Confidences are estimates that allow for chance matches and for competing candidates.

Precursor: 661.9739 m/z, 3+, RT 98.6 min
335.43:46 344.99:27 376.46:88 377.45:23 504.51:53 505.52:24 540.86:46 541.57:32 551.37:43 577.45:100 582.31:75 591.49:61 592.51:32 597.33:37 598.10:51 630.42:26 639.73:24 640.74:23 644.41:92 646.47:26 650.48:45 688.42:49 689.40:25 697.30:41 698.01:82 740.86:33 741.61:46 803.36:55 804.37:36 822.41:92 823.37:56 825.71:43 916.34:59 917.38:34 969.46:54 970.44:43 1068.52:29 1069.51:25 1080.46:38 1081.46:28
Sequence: [TMT6plex]-YAQDDFVLDHSEC[Carbamidomethyl]R - very strong, 99%
Mods: a TMT 6/10/11-plex tag on the N-terminus and carbamidomethylation on C13
Error: +0.2 ppm
Matched intensity: 41%
Protein: Serine/threonine-protein kinase DCLK2 (Dclk2, Q6PGN3)
Protein positions: 275-288
Organism: Mus musculus
Explained peaks:
y2 +C[Carbamidomethyl]R 335.43
y4 +SE 551.37
y5 +H 688.42
y5++ 344.99
y6 +D 803.36
y7 +L 916.34
b5 822.41
b6 +F 969.46
b7 +V 1068.52
b8++ +L 591.49
b12++ 825.71
y10-H2O++ 630.42
y10++ or b9-H2O++ 639.73
y6 13C 804.37
b5 13C 823.37
y7 13C 917.38
b7 13C 1069.51

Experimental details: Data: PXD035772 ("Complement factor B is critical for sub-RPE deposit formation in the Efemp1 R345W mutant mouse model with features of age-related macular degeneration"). The sample under study is from Mus musculus. Proteins were subjected to digestion with trypsin. The peptide ions were fragmented by CID; the mass spectrometer was Orbitrap Fusion Lumos. Fragments were measured at unit resolution, so match them within 0.5 m/z.